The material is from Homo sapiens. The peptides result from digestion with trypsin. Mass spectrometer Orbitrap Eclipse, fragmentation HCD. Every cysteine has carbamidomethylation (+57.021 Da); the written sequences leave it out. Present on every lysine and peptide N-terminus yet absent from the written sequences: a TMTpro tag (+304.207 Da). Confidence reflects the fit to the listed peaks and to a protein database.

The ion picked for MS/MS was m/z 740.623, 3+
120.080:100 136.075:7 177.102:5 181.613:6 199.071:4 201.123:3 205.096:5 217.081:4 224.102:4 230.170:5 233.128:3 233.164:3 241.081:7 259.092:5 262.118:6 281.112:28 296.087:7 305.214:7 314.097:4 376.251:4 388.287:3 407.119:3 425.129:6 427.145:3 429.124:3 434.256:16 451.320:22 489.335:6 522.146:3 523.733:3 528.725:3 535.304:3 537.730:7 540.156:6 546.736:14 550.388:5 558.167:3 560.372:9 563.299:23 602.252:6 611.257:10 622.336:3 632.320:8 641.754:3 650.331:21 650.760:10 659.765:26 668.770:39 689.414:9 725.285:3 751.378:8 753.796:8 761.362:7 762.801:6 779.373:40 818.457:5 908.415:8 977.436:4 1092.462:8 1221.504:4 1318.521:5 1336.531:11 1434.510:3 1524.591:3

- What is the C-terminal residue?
  That is aspartate (D).

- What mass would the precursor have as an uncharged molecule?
  2218.847 Da, where the mass equals 3 times (m/z − 1.00728).

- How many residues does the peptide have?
  16 residues.

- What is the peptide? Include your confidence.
  EESEES(ph)DEDMGFGLFD
Conf.: 99%

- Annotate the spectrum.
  {"y2 +FD": 281.112, "b1 +E": 434.256, "b2 +E": 563.299, "b3 +S": 650.331, "b4 +E": 779.373, "b5 +E": 908.415, "b9": 1434.510, "b3-H2O": 632.320, "b4-H2O": 761.362, "b6-H3PO4": 977.436, "b7-H3PO4": 1092.462, "b8-H3PO4": 1221.504, "b9-H3PO4": 1336.531, "b11-H3PO4": 1524.591, "a2": 535.304, "a3": 622.336, "a4": 751.378, "int GF-CO": 177.102, "int ES-H2O": 199.071, "int GF": 205.096, "int ES": 217.081, "int EE-H2O": 241.081, "int EE": 259.092, "int GFG": 262.118, "imm F": 120.080, "intact tag": 305.214}

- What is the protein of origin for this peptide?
  Putative ribosomal protein uL10-like (RPLP0P6, Q8NHW5), residues 302 to 317; number of other genes with the same peptide: 1.

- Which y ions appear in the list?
  y2.

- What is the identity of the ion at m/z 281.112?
  The peak at m/z 281.112 is y2: the last 2 residues (FD), charge 1+.

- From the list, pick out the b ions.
  b1, b2, b3, b4, b5 and b9.